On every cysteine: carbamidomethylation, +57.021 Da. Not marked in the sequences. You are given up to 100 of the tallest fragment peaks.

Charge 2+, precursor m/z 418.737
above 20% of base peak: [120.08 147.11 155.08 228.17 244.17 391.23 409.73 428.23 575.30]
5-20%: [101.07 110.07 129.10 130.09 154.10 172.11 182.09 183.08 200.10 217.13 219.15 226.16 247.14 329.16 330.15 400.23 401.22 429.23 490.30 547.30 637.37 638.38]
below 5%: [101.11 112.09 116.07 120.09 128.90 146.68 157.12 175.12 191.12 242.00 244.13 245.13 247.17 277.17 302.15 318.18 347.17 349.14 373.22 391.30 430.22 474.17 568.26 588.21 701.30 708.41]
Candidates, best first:
* QAFVFPK - confident, 99%
Monoisotopic mass: 835.4592 Da
Intensity explained: 77%
Cleavages seen: 6 of 6
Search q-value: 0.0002
Source protein: Pentraxin family member (CRP, F6PZG1)
Peak labels: 147.11 y1; 244.17 y2; 391.23 y3; 490.30 y4; 637.37 y5; 708.41 y6; 200.10 b2; 347.17 b3; 129.10 y1-18; 130.09 y1-17; 226.16 y2-18; 373.22 y3-18; 182.09 b2-18; 183.08 b2-17; 329.16 b3-18; 330.15 b3-17; 428.23 b4-18; 575.30 b5-18; 101.07 a1; 172.11 a2; 409.73 parent-18^2; 217.13 internal FP-28; 219.15 internal FV-28; 245.13 internal FP; 247.14 internal FV; 318.18 internal AFV; 101.11 K immonium; 120.08 F immonium

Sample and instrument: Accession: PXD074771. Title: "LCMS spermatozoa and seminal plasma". Source species: Equus caballus. Ejaculates separated into seminal plasma and sperm pellet; proteins digested and analysed by Vanquish nanoLC with Orbitrap Exploris 240 in DDA mode; Sequest HT search against horse UniProt proteome, 1% FDR. Conditions of this sample: material: spermatozoa (semen pellet). The digestion used trypsin. Note that fragmentation was by HCD.